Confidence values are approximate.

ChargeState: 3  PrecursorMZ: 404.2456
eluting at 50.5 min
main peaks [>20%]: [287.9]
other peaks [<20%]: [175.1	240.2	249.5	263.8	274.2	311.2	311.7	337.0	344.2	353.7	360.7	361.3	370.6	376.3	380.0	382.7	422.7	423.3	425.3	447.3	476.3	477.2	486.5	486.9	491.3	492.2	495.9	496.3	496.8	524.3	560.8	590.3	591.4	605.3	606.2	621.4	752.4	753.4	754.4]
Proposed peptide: (tmtpro)-ADVPVIHR
Match probability: 99%
Chemical formula: C48[13C]7H92N14[15N]2O14
Monoisotopic mass: 1209.7154 Da
Mass error: -0.4 ppm
Backbone bonds with an ion: 5 of 7
Source protein: TraB protein (KY5_2571, A0A291Q7A6)
Taxon: Streptomyces formicae
Order taken from the database: I6-R8
Identified fragments:
ion	m/z
y5++	311.2
b4++	344.2
y6++	360.7
b1	376.3
y3	425.3
b2	491.3
b2 isotope	492.2
y4	524.3
b3	590.3
b3 isotope	591.4
y5	621.4

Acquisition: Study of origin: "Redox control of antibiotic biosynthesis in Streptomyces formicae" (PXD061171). The sample was sourced from Streptomyces formicae. Conditions of this sample: material: whole-cell biomass; medium: SFM agar; time: 5 days growth. The digesting enzyme was trypsin. MS/MS on Orbitrap Eclipse, fragmentation by CID. The fragment scans are low resolution (about ±0.5 m/z).